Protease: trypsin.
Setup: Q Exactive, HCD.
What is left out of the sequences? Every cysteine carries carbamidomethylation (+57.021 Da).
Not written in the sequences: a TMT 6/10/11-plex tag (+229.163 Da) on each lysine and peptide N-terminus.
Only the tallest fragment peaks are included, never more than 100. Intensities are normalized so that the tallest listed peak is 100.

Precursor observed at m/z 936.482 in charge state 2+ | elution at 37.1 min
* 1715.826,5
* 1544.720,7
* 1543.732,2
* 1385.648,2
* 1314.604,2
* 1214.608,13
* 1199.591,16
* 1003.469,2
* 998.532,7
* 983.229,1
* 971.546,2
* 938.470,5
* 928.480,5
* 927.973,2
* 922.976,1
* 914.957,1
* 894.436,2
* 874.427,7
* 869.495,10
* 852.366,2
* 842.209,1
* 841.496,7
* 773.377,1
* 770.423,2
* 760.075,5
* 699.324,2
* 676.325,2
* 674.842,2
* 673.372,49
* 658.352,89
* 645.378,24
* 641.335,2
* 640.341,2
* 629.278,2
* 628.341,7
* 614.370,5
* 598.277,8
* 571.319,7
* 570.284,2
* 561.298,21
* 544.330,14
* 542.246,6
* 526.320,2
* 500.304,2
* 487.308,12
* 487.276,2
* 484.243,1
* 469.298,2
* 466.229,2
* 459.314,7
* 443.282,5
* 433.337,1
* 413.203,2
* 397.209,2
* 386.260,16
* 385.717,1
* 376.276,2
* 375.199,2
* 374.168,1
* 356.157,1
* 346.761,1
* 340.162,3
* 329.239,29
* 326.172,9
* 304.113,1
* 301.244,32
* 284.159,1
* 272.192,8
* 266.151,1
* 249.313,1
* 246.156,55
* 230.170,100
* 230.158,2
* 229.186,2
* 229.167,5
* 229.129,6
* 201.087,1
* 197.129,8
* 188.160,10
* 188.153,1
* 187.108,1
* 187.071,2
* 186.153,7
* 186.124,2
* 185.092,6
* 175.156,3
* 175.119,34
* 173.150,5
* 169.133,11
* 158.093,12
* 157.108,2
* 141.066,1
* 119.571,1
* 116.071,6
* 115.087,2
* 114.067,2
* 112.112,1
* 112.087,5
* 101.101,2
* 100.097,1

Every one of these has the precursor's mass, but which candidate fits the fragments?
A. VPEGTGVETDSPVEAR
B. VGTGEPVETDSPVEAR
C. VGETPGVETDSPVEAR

VGTGEPVETDSPVEAR, candidate B.

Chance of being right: 99%
Assignments:
mz,ion
175.119,y1
246.156,y2
375.199,y3
571.319,y5
658.352,y6
773.377,y7
874.427,y8
1003.469,y9
1199.591,y11
1385.648,y13
1543.732,y15
329.239,b1
386.260,b2
487.308,b3
544.330,b4
673.372,b5
770.423,b6
869.495,b7
998.532,b8
1214.608,b10
157.108,y1-H2O
158.093,y1-NH3
229.129,y2-NH3
640.341,y6-H2O
469.298,b3-H2O
526.320,b4-H2O
301.244,a1
459.314,a3
645.378,a5
841.496,a7
927.973,prec-NH3^2+
169.133,internal PV-CO
185.092,internal SP
187.071,internal GE
197.129,internal PV
201.087,internal EA
266.151,internal SPV-H2O
284.159,internal SPV
304.113,internal TDS
326.172,internal EPV
397.209,internal PVEA
413.203,internal SPVE
542.246,internal PVETD
629.278,internal PVETDS
112.087,imm(R-NH3)
230.170,tag ion
928.480,prec-NH3^2+ isotope